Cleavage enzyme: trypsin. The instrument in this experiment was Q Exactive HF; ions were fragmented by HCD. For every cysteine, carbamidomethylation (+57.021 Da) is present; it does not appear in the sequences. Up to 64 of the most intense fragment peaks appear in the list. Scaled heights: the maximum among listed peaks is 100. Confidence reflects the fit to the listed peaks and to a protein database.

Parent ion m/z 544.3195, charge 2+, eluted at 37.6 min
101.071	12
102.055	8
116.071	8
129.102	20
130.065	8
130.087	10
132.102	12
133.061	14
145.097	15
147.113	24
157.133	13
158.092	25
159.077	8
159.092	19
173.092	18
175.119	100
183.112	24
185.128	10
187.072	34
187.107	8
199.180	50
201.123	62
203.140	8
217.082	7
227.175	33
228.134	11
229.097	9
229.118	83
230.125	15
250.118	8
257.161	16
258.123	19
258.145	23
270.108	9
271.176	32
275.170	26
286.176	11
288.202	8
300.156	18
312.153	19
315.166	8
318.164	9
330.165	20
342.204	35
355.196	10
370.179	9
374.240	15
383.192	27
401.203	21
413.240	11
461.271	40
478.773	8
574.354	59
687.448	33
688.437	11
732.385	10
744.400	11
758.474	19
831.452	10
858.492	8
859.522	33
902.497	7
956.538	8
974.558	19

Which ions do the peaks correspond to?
{"147.113": "y(1) +K", "275.170": "y(2) +Q", "374.240": "y(3) +V", "461.271": "y(4) +S", "574.354": "y(5) +I", "758.474": "y(7) +AI", "859.522": "y(8) +T", "974.558": "y(9) +D", "229.118": "b(2) +LD", "330.165": "b(3) +T", "401.203": "b(4) +A", "129.102": "y(1)-H2O", "130.087": "y(1)-NH3", "257.161": "y(2)-H2O", "258.145": "y(2)-NH3", "956.538": "y(9)-H2O", "478.773": "y(9)-H2O(2+)", "312.153": "b(3)-H2O", "383.192": "b(4)-H2O", "201.123": "a(2)", "145.097": "internal TA-CO", "157.133": "internal AI-CO", "173.092": "internal TA", "185.128": "internal AI", "187.107": "internal SV", "199.180": "internal II-CO", "217.082": "internal DT", "227.175": "internal II", "228.134": "internal VQ", "286.176": "internal TAI", "315.166": "internal SVQ", "101.071": "imm. Q"}

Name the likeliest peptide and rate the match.
1. LDTAIISVQK (99%)